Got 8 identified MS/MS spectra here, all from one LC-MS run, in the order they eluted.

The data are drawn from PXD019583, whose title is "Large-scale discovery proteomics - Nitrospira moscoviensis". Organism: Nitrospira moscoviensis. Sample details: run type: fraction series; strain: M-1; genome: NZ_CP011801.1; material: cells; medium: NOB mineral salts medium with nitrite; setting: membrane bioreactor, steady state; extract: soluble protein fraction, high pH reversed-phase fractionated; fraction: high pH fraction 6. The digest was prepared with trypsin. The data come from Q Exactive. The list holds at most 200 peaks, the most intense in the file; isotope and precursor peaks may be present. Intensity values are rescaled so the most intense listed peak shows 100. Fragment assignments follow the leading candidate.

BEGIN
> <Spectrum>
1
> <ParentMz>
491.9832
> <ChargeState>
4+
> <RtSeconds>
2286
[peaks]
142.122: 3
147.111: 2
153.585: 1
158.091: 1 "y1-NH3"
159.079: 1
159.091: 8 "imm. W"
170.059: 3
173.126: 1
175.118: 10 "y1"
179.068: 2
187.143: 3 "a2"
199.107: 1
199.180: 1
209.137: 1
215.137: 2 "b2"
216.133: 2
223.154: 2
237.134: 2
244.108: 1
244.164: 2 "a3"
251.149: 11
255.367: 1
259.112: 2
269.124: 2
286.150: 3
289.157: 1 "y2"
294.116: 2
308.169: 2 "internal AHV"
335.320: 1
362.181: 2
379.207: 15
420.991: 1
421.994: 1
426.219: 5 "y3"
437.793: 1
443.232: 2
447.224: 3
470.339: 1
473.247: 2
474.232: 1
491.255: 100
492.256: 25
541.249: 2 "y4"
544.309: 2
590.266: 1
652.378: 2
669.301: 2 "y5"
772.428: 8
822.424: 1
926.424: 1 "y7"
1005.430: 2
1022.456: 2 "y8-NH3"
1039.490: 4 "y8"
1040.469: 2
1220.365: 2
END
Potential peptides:
1) ITGWC[Carbamidomethyl]AHVIEQQDHNR as its M+1 isotope	99%

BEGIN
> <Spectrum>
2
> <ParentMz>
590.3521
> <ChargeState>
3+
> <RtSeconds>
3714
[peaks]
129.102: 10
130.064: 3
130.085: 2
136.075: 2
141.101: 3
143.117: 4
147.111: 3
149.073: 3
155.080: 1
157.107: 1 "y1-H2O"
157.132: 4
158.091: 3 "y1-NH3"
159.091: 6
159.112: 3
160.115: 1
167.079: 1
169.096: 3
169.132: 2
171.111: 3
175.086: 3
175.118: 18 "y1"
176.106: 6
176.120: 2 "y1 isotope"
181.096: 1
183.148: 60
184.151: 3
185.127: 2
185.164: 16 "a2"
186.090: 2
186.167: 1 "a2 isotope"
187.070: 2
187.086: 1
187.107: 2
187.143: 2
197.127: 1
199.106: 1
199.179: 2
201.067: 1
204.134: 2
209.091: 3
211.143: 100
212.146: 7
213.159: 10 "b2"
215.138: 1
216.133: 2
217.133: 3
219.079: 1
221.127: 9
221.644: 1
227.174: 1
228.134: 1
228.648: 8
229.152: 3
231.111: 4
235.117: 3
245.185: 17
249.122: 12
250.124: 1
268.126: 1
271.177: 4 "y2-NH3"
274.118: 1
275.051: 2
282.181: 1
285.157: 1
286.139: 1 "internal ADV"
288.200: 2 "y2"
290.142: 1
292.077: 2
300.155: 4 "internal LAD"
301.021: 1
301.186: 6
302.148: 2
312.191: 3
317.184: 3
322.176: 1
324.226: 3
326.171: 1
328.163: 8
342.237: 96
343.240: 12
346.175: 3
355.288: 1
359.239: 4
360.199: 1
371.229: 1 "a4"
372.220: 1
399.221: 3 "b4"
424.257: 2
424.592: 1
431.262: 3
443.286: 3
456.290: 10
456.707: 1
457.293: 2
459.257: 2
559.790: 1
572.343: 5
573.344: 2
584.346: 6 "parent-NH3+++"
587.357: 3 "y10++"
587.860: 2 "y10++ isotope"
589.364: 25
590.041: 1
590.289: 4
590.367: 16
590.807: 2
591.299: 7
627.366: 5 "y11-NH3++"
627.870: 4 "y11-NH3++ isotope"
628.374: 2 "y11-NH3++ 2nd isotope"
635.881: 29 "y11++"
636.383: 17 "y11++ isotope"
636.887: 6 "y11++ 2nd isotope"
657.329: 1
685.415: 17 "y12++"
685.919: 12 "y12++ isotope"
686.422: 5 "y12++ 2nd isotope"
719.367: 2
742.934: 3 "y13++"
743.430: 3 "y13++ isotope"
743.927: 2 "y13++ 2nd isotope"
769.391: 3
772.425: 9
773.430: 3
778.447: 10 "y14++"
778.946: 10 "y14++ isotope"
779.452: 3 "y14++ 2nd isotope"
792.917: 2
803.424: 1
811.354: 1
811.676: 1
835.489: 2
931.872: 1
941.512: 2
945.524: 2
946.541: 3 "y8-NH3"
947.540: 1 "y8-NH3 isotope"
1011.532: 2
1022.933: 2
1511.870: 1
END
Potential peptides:
1) VLADVPPLPERPVPIR as its M+1 isotope	90%

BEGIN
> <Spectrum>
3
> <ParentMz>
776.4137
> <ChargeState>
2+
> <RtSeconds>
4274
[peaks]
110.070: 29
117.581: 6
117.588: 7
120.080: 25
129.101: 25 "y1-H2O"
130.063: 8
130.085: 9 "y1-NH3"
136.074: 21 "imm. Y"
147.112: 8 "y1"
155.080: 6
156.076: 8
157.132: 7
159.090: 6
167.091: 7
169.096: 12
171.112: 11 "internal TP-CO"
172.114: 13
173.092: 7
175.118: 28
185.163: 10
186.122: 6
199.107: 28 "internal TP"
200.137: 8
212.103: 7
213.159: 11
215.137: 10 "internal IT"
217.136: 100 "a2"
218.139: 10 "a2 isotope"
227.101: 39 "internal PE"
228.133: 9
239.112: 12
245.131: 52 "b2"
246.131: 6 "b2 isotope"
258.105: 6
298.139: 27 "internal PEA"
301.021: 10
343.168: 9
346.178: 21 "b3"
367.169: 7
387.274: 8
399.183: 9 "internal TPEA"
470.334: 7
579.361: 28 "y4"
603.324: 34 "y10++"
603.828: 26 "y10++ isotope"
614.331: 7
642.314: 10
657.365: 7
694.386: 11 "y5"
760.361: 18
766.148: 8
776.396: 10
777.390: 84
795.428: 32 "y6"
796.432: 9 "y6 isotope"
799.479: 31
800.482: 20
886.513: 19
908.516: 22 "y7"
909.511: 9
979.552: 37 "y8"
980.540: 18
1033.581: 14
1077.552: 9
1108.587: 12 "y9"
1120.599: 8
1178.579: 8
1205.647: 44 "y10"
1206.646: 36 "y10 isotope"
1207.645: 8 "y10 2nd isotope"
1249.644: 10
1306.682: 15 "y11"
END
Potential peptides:
1) MITPEALTDYIRK as its M+1 isotope	99%

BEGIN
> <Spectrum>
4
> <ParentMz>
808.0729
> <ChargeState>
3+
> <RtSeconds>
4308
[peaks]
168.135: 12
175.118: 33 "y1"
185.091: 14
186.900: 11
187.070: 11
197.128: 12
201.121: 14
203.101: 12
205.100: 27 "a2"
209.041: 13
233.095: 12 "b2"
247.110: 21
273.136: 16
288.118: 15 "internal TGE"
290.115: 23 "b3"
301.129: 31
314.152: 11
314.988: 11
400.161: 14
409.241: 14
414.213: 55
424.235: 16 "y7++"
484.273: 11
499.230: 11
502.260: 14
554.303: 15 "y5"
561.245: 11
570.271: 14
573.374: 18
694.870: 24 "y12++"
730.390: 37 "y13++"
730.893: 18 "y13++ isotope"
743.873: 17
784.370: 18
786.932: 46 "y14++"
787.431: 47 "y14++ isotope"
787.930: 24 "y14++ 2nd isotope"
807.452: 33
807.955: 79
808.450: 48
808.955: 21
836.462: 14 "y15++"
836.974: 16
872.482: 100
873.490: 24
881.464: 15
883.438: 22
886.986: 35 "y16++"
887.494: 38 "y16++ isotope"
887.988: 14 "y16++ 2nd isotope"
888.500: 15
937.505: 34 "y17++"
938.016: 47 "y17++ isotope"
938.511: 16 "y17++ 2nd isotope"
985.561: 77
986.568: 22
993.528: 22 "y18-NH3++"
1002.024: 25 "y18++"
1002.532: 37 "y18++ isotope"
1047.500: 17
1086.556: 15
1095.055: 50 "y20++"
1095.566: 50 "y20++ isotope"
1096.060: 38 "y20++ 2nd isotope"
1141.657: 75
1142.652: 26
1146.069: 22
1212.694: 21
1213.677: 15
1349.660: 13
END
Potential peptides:
1) MTGEETTVLAGLLEEHRPQPGR as its M+1 isotope	99%

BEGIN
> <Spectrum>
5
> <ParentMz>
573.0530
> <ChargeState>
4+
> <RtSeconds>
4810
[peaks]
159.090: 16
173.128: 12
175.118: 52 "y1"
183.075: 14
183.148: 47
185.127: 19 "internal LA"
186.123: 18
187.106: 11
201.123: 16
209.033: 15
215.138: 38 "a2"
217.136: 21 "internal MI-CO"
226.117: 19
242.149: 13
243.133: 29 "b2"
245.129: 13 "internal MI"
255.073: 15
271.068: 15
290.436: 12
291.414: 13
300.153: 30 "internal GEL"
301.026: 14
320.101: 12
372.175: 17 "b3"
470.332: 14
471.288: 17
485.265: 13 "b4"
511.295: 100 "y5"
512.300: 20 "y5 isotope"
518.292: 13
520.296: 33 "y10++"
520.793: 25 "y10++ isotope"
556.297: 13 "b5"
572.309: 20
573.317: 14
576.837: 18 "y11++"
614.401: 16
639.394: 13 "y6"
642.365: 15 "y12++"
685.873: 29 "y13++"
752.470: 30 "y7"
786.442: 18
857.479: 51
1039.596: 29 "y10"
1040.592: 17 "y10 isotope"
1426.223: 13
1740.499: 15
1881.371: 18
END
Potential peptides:
1) LEELAAQYSMITGELKPAAPR as its M+1 isotope	99%

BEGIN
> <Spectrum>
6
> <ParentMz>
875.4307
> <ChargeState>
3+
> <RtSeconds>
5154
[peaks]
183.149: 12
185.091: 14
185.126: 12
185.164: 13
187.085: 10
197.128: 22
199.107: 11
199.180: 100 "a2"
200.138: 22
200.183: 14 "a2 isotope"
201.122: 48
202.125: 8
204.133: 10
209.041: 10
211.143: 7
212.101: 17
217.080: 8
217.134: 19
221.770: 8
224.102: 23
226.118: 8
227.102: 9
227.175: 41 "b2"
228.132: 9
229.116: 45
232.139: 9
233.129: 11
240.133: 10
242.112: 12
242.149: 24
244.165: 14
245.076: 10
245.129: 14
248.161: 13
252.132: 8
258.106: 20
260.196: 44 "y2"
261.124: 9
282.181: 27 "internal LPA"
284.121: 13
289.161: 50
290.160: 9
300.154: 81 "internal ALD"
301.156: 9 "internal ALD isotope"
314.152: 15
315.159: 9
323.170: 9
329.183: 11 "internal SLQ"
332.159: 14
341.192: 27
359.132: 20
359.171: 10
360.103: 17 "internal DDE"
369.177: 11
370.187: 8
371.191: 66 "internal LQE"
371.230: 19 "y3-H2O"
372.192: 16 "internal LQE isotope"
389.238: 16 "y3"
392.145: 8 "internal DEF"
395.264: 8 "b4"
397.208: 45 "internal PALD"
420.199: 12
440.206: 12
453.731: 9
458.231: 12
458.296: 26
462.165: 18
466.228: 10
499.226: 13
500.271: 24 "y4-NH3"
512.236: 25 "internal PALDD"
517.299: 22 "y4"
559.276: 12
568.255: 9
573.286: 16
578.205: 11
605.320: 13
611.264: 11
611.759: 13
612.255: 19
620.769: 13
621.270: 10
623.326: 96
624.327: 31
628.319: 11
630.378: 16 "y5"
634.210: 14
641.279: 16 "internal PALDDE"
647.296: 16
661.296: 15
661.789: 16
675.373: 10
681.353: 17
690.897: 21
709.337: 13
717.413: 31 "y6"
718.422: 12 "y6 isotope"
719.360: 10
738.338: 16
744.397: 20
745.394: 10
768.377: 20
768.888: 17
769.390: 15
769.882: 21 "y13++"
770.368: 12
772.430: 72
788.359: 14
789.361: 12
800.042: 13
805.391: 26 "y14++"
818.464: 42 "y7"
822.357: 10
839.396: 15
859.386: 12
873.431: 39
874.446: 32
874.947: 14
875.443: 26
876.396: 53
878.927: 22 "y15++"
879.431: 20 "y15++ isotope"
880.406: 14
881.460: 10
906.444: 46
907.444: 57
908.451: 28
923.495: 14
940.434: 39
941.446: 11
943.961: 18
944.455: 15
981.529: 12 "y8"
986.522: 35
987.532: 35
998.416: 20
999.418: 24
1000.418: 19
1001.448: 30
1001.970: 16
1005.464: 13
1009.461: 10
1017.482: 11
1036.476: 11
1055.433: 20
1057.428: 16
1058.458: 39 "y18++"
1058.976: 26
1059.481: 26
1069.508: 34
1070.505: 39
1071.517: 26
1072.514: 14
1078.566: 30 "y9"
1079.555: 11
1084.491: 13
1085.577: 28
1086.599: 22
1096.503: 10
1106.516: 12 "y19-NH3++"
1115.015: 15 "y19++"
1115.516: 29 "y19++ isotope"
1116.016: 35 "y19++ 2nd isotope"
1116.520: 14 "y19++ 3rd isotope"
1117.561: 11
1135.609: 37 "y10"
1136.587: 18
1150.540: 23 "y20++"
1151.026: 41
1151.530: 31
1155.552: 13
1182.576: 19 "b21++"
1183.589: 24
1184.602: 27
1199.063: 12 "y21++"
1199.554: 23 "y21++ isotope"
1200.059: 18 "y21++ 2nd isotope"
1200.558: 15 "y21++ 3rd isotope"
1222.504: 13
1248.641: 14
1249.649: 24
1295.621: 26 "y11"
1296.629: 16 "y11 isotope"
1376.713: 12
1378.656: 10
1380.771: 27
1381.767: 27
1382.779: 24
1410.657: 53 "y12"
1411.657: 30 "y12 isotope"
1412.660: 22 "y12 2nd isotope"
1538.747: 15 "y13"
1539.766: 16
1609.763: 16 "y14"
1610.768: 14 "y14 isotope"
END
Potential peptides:
1) ILPALDDEFAKDC[Carbamidomethyl]GPYTSLQEIK as its M+1 isotope	99%

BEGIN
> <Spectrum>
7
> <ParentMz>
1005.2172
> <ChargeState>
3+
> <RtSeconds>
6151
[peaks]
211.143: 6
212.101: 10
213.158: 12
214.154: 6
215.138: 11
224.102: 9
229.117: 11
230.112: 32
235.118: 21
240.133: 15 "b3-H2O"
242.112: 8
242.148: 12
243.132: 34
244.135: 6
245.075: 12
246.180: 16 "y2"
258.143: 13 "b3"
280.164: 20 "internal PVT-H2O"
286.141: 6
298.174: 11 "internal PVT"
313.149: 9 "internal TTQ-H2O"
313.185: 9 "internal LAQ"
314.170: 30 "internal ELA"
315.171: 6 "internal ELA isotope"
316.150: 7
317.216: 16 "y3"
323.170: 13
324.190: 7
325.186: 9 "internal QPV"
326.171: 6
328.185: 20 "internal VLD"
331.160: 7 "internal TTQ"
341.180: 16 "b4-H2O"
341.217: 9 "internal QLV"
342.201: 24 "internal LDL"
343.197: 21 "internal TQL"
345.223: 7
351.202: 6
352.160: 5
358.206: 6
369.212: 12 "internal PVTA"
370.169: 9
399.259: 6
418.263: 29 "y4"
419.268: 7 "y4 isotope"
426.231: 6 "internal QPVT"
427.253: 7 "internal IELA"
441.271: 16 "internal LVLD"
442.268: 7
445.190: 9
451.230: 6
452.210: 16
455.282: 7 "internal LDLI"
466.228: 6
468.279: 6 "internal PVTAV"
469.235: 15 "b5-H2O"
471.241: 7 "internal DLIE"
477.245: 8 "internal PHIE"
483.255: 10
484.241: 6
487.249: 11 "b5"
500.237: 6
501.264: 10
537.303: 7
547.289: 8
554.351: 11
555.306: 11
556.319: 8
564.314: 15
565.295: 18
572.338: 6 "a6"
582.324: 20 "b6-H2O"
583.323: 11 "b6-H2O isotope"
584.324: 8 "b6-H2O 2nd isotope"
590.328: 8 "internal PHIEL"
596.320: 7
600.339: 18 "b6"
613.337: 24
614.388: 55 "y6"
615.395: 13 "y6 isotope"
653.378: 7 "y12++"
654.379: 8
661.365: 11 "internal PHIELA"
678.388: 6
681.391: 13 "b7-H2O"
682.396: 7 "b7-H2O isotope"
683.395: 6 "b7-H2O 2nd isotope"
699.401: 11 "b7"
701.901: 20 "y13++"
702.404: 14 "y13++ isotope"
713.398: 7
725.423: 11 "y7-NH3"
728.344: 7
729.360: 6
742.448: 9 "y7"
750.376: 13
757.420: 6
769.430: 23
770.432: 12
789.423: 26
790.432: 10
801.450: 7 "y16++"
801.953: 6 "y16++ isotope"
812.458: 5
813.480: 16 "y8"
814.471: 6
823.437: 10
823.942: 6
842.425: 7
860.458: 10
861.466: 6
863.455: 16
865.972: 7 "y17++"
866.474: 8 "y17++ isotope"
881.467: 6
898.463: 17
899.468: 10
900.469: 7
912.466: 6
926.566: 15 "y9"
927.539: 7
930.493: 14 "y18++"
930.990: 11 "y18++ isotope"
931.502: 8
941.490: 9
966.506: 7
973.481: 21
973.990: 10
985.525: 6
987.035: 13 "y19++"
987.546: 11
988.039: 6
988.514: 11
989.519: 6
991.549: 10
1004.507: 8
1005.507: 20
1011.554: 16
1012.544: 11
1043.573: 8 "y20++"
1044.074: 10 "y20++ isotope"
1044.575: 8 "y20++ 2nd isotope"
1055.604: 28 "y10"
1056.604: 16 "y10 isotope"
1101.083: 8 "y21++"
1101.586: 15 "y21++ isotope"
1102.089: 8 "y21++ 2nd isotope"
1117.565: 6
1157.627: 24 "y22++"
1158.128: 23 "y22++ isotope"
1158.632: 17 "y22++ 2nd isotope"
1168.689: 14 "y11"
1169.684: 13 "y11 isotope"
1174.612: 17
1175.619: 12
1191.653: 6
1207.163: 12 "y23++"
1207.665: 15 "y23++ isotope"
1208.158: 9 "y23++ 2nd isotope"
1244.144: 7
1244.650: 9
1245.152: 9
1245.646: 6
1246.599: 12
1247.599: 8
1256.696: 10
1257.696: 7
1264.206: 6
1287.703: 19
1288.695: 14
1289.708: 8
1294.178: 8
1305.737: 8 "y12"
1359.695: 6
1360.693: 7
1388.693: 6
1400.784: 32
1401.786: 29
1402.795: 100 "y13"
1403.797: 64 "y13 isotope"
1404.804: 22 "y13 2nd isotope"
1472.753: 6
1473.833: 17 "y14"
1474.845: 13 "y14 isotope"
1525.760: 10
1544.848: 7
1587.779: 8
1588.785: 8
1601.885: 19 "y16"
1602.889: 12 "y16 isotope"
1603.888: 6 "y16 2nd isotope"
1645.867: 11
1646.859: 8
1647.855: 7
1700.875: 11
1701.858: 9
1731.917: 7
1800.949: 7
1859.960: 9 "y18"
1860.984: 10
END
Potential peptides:
1) VGTTQLVLDLIEEGAAPHIELAQPVTAVK as its M+1 isotope	99%

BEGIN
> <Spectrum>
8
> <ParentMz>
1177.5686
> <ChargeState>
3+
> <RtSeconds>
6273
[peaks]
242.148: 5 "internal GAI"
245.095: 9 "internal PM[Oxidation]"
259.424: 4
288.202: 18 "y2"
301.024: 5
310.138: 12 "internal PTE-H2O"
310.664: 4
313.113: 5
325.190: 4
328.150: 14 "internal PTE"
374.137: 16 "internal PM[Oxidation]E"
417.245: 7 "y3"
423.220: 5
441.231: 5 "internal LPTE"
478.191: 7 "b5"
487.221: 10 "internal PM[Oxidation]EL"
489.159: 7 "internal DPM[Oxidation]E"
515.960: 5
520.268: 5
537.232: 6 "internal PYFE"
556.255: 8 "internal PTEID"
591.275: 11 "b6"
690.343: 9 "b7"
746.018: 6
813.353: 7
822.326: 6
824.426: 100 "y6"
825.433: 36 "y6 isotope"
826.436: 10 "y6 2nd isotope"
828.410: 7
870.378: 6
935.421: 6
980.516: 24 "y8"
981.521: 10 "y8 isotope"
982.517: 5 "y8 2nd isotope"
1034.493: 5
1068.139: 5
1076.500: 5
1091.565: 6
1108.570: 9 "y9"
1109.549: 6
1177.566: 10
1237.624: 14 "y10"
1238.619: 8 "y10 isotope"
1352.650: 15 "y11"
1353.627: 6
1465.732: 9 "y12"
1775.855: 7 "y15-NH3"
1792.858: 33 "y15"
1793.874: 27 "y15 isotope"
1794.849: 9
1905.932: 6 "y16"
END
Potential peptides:
1) FSDGAIVGYDPM[Oxidation]ELLLPTEIDEQGVPYFEIR as its M+1 isotope	90%